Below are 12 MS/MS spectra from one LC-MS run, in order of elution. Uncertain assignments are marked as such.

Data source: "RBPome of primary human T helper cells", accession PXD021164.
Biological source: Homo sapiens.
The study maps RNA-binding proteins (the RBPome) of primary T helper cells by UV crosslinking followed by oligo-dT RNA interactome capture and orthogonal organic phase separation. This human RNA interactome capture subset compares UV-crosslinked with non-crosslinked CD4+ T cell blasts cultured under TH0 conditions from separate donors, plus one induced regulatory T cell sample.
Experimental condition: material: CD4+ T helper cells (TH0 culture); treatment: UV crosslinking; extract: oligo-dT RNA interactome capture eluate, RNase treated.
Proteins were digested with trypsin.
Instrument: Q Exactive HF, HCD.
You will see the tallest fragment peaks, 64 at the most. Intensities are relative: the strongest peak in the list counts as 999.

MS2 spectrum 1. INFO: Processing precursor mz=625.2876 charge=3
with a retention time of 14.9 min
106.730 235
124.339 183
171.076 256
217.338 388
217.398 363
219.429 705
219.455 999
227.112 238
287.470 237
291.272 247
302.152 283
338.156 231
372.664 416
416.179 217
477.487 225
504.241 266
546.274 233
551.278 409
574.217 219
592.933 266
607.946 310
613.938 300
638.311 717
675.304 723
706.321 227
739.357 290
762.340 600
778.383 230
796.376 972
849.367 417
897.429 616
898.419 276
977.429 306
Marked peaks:
ion	m/z
y5	551.28
y6 +S	638.31
y7 +T	739.36
y8 +G	796.38
y9 +T	897.43
b6	675.30
b6(2+)	338.16
b7 +S	762.34
b8 +S	849.37
b9 +Q	977.43
y10-18(2+)	504.24
b7-18(2+)	372.66
b8-18(2+)	416.18
Best hit: [Carbamidomethyl]-SRTGSESSQTGTSTTSSR - moderate / SRTGSE[Carbamidomethyl]SSQTGTSTTSSR - very low

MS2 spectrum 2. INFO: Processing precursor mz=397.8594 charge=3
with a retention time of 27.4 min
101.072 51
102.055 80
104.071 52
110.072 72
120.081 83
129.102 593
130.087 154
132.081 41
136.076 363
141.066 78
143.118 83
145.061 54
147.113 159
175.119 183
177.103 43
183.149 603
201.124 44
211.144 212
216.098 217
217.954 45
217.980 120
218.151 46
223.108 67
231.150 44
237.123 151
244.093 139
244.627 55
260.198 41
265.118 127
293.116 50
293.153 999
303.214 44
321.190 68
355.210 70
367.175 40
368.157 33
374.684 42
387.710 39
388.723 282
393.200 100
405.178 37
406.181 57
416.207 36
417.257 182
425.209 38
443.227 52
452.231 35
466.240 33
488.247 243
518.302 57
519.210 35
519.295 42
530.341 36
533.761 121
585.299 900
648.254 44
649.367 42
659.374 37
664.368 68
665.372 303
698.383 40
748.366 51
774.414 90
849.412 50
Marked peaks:
ion	m/z
y1 +K	147.11
y2 +A	218.15
y3 +H	355.21
y5 +TE	585.30
y5(2+)	293.15
y6 +Y	748.37
y6(2+)	374.68
y7 +T	849.41
y7(2+)	425.21
b2 +[Carbamidomethyl]-DA	244.09
y1-18	129.10
y1-17	130.09
y2-17	201.12
y4-18	466.24
y7-18(2+)	416.21
a1	145.06
a2	216.10
int TY-28	237.12
int TY	265.12
int TEH	368.16
immonium E	102.06
immonium H	110.07
immonium Y	136.08
Best hit: [Carbamidomethyl]-DAVTYTEHAK - low / D[Carbamidomethyl]AVTYTEHAK - very low

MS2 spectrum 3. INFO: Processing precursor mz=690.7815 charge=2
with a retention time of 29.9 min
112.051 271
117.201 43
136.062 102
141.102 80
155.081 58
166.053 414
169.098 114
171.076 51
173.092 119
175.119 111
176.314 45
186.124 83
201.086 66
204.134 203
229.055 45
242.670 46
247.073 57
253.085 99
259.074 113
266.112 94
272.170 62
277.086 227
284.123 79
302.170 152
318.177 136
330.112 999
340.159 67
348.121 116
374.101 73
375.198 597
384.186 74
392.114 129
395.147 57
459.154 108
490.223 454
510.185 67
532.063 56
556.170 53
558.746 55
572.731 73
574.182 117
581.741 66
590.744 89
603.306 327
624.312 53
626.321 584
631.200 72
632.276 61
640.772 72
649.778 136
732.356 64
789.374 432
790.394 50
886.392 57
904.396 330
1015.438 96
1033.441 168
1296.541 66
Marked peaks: nothing assigned
Best hit: not identified

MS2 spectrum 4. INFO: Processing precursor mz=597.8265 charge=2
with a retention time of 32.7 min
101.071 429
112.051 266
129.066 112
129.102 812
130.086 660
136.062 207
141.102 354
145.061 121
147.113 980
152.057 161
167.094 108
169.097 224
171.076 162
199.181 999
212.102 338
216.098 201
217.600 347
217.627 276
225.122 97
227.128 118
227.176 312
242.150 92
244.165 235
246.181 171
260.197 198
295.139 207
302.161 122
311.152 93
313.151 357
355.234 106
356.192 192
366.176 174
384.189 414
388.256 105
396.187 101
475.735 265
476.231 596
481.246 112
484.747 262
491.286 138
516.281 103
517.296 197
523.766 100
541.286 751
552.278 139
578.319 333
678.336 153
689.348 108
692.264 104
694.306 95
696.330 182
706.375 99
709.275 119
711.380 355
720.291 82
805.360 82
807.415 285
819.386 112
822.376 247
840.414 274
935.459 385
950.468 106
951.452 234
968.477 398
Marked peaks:
ion	m/z
y1 +K	147.11
y2 +I	260.20
y3 +Q	388.26
y4 +E	517.30
y5 +H[Carbamidomethyl]	711.38
y5(2+)	356.19
y6 +E	840.41
y7 +Q	968.48
y7(2+)	484.75
y8(2+) +L	541.29
b2 +IL	227.18
b3 +Q	355.23
b7	935.46
y1-18	129.10
y1-17	130.09
y7-18	950.47
y7-17	951.45
y7-18(2+)	475.74
y7-17(2+)	476.23
a2	199.18
int LQ	242.15
immonium Q	101.07
Best hit: ILQEH[Carbamidomethyl]EQIK - moderate

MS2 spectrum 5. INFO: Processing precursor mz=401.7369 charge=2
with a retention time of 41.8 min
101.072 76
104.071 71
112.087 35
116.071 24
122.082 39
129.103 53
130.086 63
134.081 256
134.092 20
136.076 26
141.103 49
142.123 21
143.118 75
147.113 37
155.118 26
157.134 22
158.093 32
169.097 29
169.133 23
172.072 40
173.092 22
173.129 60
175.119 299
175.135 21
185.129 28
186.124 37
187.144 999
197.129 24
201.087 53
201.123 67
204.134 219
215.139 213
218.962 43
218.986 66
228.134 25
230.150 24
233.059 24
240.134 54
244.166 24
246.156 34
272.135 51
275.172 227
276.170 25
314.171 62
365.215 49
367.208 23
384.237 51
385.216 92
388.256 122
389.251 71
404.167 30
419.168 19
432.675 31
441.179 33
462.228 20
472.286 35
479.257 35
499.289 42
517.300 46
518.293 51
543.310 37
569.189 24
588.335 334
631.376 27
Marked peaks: nothing assigned
Best hit: unknown

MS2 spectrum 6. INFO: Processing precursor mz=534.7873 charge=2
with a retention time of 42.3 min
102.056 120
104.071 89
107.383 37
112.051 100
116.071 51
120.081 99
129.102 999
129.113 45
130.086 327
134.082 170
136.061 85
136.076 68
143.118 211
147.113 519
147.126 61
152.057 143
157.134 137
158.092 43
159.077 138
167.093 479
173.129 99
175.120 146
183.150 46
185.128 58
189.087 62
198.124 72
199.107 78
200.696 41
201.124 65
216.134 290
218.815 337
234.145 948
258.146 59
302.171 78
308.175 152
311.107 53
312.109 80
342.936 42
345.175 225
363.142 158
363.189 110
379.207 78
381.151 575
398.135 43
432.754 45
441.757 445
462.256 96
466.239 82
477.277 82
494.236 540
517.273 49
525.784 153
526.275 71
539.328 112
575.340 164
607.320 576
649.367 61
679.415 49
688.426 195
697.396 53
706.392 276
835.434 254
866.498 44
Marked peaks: nothing assigned
Best hit: none found

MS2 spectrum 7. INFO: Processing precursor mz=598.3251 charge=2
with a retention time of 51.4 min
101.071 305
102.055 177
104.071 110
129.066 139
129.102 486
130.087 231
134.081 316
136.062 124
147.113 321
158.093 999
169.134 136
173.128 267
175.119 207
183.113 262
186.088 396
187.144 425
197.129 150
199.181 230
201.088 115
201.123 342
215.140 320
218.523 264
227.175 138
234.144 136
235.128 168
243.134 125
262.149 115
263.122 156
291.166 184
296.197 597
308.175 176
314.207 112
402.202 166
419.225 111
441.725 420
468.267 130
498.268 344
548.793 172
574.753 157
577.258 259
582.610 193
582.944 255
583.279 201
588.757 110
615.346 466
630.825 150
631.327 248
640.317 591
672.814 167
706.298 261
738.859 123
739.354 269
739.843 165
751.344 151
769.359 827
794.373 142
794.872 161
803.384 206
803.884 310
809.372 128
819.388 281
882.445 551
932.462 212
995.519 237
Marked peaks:
ion	m/z
y1 +R	175.12
y3 +H[Carbamidomethyl]V	468.27
y5 +GD	640.32
y6 +E	769.36
y7 +L	882.45
y7(2+)	441.73
y8 +L	995.52
y8(2+)	498.27
y9(2+) +T	548.79
b2 +VT	201.12
b3 +L	314.21
y1-17	158.09
y6-18	751.34
b2-18	183.11
b3-18	296.20
a2	173.13
immonium E	102.06
Best hit: VTLLEGDH[Carbamidomethyl]VR - moderate

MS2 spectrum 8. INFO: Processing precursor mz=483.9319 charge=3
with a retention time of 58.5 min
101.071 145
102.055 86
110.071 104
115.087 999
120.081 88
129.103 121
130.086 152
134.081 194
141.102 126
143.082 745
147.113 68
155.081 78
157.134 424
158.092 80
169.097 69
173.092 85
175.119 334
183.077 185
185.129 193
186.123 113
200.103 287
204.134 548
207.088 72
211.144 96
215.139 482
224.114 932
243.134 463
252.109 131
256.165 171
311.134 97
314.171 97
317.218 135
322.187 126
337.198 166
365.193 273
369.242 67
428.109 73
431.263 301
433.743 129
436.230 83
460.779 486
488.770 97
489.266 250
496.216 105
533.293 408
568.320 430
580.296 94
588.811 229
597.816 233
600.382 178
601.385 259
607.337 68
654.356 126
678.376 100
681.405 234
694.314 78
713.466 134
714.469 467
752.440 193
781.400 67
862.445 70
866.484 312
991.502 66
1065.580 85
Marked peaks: nothing assigned
Best hit: no peptide assigned

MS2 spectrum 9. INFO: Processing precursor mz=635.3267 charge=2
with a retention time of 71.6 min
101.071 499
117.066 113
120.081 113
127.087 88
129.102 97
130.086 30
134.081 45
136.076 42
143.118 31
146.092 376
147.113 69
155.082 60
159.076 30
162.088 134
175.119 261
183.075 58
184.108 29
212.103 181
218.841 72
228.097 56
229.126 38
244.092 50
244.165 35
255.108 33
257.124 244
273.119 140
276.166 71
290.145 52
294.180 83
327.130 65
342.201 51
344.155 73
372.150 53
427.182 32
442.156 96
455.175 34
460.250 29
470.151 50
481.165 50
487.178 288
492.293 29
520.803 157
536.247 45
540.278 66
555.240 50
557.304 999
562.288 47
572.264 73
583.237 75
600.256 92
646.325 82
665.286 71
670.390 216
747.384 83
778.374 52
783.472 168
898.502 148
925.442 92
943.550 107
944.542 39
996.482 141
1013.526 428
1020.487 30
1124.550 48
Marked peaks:
ion	m/z
y1 +R	175.12
y2 +D	290.15
y4 +AV	460.25
y5 +P	557.30
y6 +I	670.39
y7 +L	783.47
y8 +D	898.50
y9 +D	1013.53
b2 +[Carbamidomethyl]-AQ	257.12
b3 +D	372.15
b4 +D	487.18
b5 +L	600.26
y2-17	273.12
y5-17	540.28
y10-17	1124.55
y10-18(2+)	562.29
b4-17	470.15
b5-17	583.24
a1	101.07
a3	344.16
a5	572.26
int QD	244.09
int DLI	342.20
Best hit: [Carbamidomethyl]-AQDDLIPAVDR - moderate

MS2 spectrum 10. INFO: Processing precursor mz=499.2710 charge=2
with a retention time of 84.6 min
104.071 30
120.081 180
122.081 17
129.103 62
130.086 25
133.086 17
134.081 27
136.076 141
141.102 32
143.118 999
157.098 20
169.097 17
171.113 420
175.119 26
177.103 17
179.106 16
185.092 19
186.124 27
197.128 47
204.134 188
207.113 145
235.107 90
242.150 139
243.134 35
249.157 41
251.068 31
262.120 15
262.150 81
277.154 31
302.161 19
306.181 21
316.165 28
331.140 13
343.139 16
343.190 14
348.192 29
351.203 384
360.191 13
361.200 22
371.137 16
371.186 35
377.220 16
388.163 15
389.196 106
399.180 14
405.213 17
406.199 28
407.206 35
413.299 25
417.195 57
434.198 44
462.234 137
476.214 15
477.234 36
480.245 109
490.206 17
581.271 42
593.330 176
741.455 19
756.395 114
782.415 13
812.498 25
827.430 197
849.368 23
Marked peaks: nothing assigned
Best hit: unassigned

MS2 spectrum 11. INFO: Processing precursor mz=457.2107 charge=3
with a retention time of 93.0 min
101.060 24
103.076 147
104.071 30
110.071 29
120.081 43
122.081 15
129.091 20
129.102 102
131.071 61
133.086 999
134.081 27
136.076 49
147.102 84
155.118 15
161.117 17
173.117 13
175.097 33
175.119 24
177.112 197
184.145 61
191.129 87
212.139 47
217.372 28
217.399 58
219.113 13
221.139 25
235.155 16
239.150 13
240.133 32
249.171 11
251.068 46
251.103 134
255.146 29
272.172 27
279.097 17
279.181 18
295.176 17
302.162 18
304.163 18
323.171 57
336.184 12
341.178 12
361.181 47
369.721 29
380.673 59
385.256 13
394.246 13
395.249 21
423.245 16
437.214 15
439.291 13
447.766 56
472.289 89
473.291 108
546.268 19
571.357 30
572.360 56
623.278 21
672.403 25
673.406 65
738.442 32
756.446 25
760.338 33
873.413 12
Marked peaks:
ion	m/z
y1 +R	175.12
y2 +E[Carbamidomethyl]	361.18
y4 +FD	623.28
y5 +H	760.34
y5(2+)	380.67
y6 +I	873.41
y6(2+)	437.21
y8(2+) +AF	546.27
b2 +DY	279.10
a2	251.10
immonium H	110.07
immonium F	120.08
immonium Y	136.08
Best hit: DYAFIHFDE[Carbamidomethyl]R - very low / DYAFIHFD[Carbamidomethyl]ER - very low

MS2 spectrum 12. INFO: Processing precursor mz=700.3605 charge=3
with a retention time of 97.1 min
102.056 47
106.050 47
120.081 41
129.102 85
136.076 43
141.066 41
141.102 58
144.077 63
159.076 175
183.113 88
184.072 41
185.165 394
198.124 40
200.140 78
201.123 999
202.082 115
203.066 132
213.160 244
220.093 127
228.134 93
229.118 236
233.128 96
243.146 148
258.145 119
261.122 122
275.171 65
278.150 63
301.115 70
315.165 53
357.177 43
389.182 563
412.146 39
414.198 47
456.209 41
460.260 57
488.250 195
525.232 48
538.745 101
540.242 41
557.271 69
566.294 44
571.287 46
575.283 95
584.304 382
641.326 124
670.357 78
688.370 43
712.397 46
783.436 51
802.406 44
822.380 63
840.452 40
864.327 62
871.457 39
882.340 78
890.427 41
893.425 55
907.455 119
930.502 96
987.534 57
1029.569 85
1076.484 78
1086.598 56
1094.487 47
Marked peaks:
ion	m/z
y2 +QK	275.17
y5 +PPD	584.30
y6 +K	712.40
y7 +A	783.44
y8 +F	930.50
y9 +V	1029.57
y15(2+)	871.46
b2 +DL	229.12
y1-18	129.10
y2-17	258.15
y5-18	566.29
a2	201.12
int NIE	357.18
int E[Carbamidomethyl]NI	414.20
immonium E	102.06
immonium F	120.08
Best hit: DLEGE[Carbamidomethyl]NIEIVFAKPPDQK - very low / DLEGENIE[Carbamidomethyl]IVFAKPPDQK - very low / DLE[Carbamidomethyl]GENIEIVFAKPPDQK - very low